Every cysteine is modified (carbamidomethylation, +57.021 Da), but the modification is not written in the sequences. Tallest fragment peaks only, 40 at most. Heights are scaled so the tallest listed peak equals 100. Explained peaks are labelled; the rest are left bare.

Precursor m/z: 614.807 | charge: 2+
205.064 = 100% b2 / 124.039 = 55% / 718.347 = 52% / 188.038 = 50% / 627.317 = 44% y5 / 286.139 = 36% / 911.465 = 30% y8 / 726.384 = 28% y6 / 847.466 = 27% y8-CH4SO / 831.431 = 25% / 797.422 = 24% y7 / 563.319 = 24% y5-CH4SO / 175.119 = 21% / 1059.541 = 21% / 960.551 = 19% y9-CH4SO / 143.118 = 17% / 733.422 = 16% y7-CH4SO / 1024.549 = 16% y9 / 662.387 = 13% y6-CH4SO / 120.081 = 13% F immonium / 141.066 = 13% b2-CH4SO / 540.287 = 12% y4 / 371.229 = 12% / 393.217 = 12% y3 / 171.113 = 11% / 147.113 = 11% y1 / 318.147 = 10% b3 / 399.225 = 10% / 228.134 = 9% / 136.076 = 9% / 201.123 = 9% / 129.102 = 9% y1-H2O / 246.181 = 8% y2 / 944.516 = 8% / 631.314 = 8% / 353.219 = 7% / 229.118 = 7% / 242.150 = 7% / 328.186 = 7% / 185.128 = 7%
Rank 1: GM(+15.99)INAVSFM(+15.99)VK [0.99]
Theoretical neutral mass: 1227.5992 Da
Explained intensity: 53%
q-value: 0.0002
Precursor neutral mass: 1227.599 Da

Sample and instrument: Digested with trypsin. Mass spectrometer: Q Exactive HF.